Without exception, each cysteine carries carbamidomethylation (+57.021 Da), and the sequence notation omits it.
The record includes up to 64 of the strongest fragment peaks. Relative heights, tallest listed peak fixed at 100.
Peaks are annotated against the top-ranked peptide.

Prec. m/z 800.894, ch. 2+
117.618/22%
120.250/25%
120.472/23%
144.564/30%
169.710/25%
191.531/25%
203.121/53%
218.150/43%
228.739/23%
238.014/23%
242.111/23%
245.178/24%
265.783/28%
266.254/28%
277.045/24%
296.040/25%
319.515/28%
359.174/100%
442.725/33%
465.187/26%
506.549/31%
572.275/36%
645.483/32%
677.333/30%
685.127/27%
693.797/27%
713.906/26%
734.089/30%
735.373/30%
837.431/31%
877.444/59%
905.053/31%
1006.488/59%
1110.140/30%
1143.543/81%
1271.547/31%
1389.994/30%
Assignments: b3 at 359.174, y10 at 1143.543, y9 at 1006.488, y8 at 877.444, a2 at 203.121, y2 at 218.150, y10++ at 572.275, b7 at 837.431, y6 at 677.333, y13++ at 735.373
Ranking:
- MVQVHELSCEGIAK (0.99)
Chemical formula: C67H113N19O22S2 | Monoisotopic mass: 1599.7749 Da | Backbone bonds with an ion: 8 of 13 | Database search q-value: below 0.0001 | Taxon: Dicentrarchus labrax | Order not fixed by the main ion series: V2-Q3, C9-I12, A13-K14

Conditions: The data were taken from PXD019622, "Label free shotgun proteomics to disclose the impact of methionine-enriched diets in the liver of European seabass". Taxonomy: Dicentrarchus labrax. Sample details: material: liver; time: 85 days of feeding. Proteolytic enzyme: trypsin. Instrument used: Q Exactive.